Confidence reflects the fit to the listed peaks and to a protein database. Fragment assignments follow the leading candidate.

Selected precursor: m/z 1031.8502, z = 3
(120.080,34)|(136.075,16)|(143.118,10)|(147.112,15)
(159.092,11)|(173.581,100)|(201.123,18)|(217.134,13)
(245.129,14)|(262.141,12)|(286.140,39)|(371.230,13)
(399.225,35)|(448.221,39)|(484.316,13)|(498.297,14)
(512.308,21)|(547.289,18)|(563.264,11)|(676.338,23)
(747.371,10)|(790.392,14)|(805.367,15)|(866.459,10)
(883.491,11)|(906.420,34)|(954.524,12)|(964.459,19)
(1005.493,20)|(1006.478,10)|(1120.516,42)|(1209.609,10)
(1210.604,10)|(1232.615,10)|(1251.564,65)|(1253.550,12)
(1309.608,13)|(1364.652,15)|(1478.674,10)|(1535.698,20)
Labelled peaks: 147.112 y1+ | 262.141 y2+ | 448.221 y3+ | 547.289 y4+ | 676.338 y5+ | 805.367 y6+ | 906.420 y7+ | 1005.493 y8+ | 1120.516 y9+ | 1251.564 y10+ | 1364.652 y11+ | 1478.674 y12+ | 1535.698 y13+ | 286.140 b3+ | 399.225 b4+ | 512.308 b5+ | 883.491 b9+ | 954.524 b10+ | 866.459 b9-NH3+ | 143.118 a2+ | 371.230 a4+ | 484.316 a5+ | 201.123 internal VT | 217.134 internal PF-CO | 245.129 internal PF | 563.264 internal PFFGN | 120.080 immonium F | 159.092 immonium W
Interpretation: GIDILVSNAAVNPFFGNLMDVTEEVWDK
Assignment confidence: 0.90
PTMs: none
Calculated mass: 3092.5165 Da
Intensity explained: 71%
Protein match: Dehydrogenase/reductase SDR family member 4 (Dhrs4, Q99LB2)
Position in protein: 110-137
Peptide ends: one end was not made by the enzyme
Stretches of unproven order: G1-D3, V6-A9, V11-F15

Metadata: Sample organism: Mus musculus. Experimental condition: material: lacrimal gland; strain: NOR/LtJ (NOD-derived); health: Sjögren's disease model (dry eye); time: 38 weeks of age; extract: urea lysate, S-Trap tryptic digest. Proteins were digested with trypsin. The mass spectrometer used was Orbitrap Fusion ETD, with HCD as the fragmentation method.